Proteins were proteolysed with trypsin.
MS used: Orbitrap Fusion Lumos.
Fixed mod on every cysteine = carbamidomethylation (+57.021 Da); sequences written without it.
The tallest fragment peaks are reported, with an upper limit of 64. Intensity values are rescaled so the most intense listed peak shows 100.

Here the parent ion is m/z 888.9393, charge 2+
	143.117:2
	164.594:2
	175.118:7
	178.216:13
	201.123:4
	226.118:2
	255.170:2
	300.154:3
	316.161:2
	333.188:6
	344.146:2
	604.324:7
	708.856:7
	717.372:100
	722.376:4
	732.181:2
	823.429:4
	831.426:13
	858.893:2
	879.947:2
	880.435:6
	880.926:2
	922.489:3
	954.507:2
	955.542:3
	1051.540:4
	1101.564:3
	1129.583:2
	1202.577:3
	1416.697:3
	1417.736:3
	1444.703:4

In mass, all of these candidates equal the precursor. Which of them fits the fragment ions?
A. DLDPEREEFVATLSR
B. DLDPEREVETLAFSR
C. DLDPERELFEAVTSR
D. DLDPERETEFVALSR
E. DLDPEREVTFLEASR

It's E: DLDPEREVTFLEASR.

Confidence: 99%
Peak labels:
* 175.118 = y1
* 201.123 = a2
* 316.161 = y3-NH3
* 333.188 = y3
* 344.146 = b3
* 604.324 = y10++
* 708.856 = y12-NH3++
* 717.372 = y12++
* 722.376 = y6
* 823.429 = y7
* 831.426 = y14++
* 880.435 = p-NH3++
* 922.489 = y8
* 1051.540 = y9
* 1202.577 = b10
* 1416.697 = y12-NH3
* 1444.703 = b12